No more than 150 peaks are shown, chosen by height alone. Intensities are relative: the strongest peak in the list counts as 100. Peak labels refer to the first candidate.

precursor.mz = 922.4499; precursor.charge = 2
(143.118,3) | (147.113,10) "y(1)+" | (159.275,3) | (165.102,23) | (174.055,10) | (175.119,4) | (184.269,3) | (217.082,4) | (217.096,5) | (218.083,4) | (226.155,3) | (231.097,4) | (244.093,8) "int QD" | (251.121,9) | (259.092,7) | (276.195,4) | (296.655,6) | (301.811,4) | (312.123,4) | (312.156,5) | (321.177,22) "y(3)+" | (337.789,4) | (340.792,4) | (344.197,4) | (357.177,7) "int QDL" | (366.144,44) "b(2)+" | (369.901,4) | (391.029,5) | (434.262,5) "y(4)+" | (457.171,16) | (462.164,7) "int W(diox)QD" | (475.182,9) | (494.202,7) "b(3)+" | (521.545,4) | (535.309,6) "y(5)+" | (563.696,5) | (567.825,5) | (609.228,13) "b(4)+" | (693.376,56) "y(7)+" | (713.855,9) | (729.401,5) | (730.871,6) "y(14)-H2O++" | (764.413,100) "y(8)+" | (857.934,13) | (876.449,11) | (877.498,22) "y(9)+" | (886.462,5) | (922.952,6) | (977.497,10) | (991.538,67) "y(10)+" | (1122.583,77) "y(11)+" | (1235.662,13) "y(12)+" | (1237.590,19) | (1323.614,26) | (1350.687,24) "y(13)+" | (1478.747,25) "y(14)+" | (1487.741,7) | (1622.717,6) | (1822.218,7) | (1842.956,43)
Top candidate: FW(diox)QDLMNIAGTTLSSK
Match probability: 90%
Modified residues: dioxidation on W2 | Chemical formula: C81H126N20O27S | Mass error: +1.7 ppm | Share of listed intensity explained: 61% | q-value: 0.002 | Protein match: T-complex protein 1 subunit beta (Cct2, P80314) | Species: Mus musculus | Order not shown by the fragments: F1-W2, G10-T11

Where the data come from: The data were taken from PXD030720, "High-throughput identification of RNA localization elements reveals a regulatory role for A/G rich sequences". Organism(s): Mus musculus. Recorded for this sample: material: RNA pull-down eluate from differentiated neuronal cell lysate; extract: desthiobiotinylated RNA affinity purification. Protease for the digest: trypsin. MS used: Q Exactive HF. The peak lists were processed by MaxQuant, which moves fragments of known charge to their 1+ m/z.